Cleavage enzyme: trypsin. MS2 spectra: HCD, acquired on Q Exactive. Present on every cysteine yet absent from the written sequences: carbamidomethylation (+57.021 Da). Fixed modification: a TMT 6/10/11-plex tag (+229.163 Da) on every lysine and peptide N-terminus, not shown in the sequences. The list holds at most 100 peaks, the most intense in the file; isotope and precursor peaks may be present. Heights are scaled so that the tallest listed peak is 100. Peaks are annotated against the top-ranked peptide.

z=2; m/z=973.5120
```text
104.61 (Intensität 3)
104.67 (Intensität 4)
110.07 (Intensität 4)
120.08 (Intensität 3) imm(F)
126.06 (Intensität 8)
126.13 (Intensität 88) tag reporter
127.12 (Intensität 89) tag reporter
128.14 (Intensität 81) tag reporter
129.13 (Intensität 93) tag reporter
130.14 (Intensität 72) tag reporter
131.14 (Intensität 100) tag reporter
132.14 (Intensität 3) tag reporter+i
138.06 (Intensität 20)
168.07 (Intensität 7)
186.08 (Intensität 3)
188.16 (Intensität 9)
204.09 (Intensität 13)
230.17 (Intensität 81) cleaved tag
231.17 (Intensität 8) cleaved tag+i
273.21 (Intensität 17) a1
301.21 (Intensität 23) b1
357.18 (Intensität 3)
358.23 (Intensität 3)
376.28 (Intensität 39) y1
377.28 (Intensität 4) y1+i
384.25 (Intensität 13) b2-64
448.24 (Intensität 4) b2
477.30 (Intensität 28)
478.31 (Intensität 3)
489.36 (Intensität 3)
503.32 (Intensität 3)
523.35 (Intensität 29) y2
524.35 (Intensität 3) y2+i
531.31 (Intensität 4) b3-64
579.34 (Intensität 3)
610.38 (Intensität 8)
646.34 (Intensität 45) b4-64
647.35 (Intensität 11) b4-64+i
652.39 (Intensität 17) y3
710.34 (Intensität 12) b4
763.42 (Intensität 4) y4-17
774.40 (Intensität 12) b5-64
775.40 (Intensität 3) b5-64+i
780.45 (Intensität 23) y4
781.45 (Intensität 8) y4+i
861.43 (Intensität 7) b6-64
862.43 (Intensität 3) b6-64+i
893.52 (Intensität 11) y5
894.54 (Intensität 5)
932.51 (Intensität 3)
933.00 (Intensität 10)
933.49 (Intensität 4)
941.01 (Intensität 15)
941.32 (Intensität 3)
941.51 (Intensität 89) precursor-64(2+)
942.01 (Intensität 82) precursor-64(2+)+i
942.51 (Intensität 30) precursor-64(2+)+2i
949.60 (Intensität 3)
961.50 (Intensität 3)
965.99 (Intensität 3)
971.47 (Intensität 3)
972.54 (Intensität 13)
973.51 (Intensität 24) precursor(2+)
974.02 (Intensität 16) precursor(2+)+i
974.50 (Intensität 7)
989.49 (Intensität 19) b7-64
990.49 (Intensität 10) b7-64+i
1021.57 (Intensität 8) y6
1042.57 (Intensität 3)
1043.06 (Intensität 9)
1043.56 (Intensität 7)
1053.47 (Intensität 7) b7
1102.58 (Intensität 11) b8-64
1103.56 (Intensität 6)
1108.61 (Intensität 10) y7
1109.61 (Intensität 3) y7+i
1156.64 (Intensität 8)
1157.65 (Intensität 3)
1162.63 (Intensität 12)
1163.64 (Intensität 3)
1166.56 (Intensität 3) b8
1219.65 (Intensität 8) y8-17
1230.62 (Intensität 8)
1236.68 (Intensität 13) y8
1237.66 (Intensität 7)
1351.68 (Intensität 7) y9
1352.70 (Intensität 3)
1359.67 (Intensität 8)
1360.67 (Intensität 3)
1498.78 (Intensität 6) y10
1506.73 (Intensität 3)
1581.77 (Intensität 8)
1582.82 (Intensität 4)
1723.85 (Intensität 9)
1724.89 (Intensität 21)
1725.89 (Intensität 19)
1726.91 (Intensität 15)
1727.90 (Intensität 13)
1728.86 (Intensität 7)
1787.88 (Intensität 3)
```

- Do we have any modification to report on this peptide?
  Modified: yes (oxidation on M2).

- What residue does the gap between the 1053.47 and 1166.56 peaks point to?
  A difference of 113.09 is observed; it matches leucine or isoleucine (L/I), residue mass 113.08.

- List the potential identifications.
  AM(+15.99)FDQSQIQEFK - almost certain, 99%

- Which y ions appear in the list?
  y1, y2, y3, y4, y5, y6, y7, y8, y9 and y10.

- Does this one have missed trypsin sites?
  Count: 0.

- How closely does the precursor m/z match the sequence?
  That is an error of +3.8 ppm, since the calculated m/z is 973.5083.

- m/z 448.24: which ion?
  m/z 448.24, ion b2, the first 2 residues (AM), charge 1+.